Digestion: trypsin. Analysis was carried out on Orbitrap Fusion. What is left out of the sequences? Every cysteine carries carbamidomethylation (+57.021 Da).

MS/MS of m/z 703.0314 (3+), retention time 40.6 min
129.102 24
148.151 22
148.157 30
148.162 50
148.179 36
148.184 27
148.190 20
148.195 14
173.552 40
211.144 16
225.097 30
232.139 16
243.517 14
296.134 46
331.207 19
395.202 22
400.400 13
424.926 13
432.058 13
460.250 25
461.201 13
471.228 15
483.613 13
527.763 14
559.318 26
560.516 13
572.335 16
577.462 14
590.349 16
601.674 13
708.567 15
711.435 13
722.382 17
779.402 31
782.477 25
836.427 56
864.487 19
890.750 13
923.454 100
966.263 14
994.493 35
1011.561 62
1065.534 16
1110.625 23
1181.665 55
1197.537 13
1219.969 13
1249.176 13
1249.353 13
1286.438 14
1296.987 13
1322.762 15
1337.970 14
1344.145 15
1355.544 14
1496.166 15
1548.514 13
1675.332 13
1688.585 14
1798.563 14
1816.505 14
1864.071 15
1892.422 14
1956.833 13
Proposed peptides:
  AKTGLTPLMEAASGGYVEVGR 0.99
Backbone bonds with an ion: 12 of 20
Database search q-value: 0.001
Order not fixed by the main ion series: A1-T6, P7-L8, M9-E10, G20-R21
Marked peaks: y2+ = 232.139, y3+ = 331.207, y4+ = 460.250, y5+ = 559.318, y6+ = 722.382, y7+ = 779.402, y8+ = 836.427, y9+ = 923.454, y10+ = 994.493, y11+ = 1065.534, b6+ = 572.335, b8+ = 782.477, PLME internal = 471.228